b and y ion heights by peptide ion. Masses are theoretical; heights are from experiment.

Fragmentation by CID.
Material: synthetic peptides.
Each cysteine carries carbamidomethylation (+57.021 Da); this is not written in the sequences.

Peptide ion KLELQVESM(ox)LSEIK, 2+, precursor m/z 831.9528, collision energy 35
260.1969/200 y2
371.2289/200 b3
476.2715/200 y4
484.3130/266 b4
589.3555/133 y5
594.3207/67 b10^2
612.3715/200 b5
646.8420/67 y11^2
711.4399/466 b6
736.3909/67 y6
758.9000/67 b13^2
767.9053/133 y13^2
823.4230/999 y7
840.4825/200 b7
927.5146/133 b8
952.4656/733 y8
1051.5339/599 y9
1074.5499/133 b9
1179.5925/400 y10
1187.6340/200 b10
1274.6660/200 b11
1292.6766/333 y11
1403.7086/466 b12
1421.7192/333 y12
1516.7927/200 b13
1534.8033/133 y13

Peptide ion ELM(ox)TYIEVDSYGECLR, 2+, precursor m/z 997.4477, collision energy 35
390.1693/20 b3
448.2337/150 y3
577.2762/130 y4
634.2977/559 y5
654.2803/170 b5
767.3644/190 b6
797.3610/320 y6
802.8667/10 y13^2
876.3844/110 y14^2
884.3931/649 y7
896.4070/150 b7
932.9264/50 y15^2
1098.4884/420 y9
1110.5023/90 b9
1197.5344/110 b10
1227.5310/999 y10
1340.6151/739 y11
1360.5977/110 b11
1417.6191/90 b12
1503.6785/100 y12
1546.6617/80 b13
1604.7261/110 y13
1706.6924/30 b14
1819.7765/70 b15

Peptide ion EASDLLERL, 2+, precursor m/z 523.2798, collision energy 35
201.0870/50 b2
288.1190/430 b3
322.2105/20 y5^2
403.1460/120 b4
417.2456/999 y3
423.2400/120 y7^2
457.7325/400 b8^2
458.7585/90 y8^2
516.2300/90 b5
530.3297/969 y4
629.3141/90 b6
643.4138/190 y5
758.3567/120 b7
845.4727/160 y7
914.4578/50 b8

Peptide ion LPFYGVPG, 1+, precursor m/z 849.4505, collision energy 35
272.1605/300 y3
329.1819/240 y4
358.2125/130 b3
492.2453/669 y5
521.2758/559 b4
578.2973/999 b5
639.3137/300 y6
677.3657/60 b6
736.3665/500 y7

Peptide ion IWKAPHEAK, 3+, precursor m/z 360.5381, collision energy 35
147.1128/30 y1
218.1499/160 y2
242.6293/20 y4^2
291.1557/30 y5^2
298.6814/90 b5^2
300.1707/300 b2
326.6743/100 y6^2
347.1925/40 y3
367.2108/20 b6^2
390.7218/909 y7^2
431.7321/170 b7^2
467.2507/30 b8^2
484.2514/999 y4
581.3042/170 y5
652.3413/200 y6

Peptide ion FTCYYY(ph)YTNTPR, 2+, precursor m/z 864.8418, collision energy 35
249.1234/10 b2
272.1717/170 y2
373.2194/190 y3
409.1540/300 b3
487.2623/230 y4
497.7051/30 y7^2
572.2173/120 b4
579.2368/30 y8^2
588.3100/350 y5
660.7684/30 y9^2
735.2807/170 b5
740.7838/999 y10^2
751.3734/559 y6
791.3076/160 y11^2
978.3104/230 b6
994.4030/719 y7
1141.3737/160 b7
1157.4663/919 y8
1242.4214/70 b8
1320.5297/539 y9
1356.4642/160 b9
1457.5120/240 b10
1480.5603/30 y10

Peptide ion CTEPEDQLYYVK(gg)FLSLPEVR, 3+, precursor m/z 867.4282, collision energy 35
262.0856/60 b2
274.1874/130 y2
391.1282/200 b3
407.2451/10 y7^2
500.2827/939 y4
601.8482/260 y9^2
613.3668/360 y5
617.2236/30 b5
651.3824/130 y10^2
700.3988/979 y6
732.2505/80 b6
732.9141/150 y11^2
813.4828/310 y7
814.4457/200 y12^2
820.8667/30 b12^2
870.9878/10 y13^2
894.4009/40 b13^2
935.0171/110 y14^2
950.9429/50 b14^2
960.5513/360 y8
973.3931/110 b8
992.5306/80 y15^2
994.4589/50 b15^2
1051.0010/20 b16^2
1057.0519/50 y16^2
1105.5782/999 y17^2
1136.4564/200 b9
1164.0487/20 b18^2
1170.0995/260 y18^2
1202.6892/110 y9
1220.6234/30 y19^2
1299.5198/140 b10
1301.7576/50 y10
1398.5883/200 b11
1464.8209/40 y11
1627.8843/20 y12